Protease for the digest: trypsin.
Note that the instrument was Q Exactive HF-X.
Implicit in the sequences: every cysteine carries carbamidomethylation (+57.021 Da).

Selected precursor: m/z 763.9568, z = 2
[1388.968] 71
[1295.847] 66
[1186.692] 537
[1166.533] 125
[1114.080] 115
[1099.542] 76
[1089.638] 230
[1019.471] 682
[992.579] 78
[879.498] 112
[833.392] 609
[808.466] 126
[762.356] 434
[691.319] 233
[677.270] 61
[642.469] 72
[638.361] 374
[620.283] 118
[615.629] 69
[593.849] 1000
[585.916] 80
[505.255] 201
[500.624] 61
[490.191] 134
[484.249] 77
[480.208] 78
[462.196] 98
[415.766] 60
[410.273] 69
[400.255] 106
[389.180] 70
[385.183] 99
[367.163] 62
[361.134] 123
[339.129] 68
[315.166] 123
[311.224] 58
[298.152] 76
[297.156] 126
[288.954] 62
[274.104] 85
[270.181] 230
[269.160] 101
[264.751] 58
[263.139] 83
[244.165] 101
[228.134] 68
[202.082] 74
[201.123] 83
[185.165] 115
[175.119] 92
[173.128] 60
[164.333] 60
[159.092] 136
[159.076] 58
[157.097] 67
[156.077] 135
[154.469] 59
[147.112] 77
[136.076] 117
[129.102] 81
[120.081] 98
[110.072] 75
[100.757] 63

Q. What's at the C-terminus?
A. It is arginine (R).

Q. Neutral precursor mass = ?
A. First m/z − 1.00728, then × 2: 1525.899 Da.

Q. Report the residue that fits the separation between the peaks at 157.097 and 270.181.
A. The gap is 113.084, which matches leucine or isoleucine (L/I), residue mass 113.084.

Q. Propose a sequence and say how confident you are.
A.
1. VGIAPPLAAVPAPTPR | firm

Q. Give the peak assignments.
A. a2 = 129.102 | b2 = 157.097 | y1 = 175.119 | b3 = 270.181 | y12^2+ = 593.849 | y6 = 638.361 | y8 = 808.466 | y9 = 879.498 | y10 = 992.579 | y11 = 1089.638 | y12 = 1186.692

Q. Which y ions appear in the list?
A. y1, y6, y8, y9, y10, y11 and y12.

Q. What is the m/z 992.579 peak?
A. The peak at m/z 992.579 is y10: the last 10 residues (LAAVPAPTPR), charge 1+.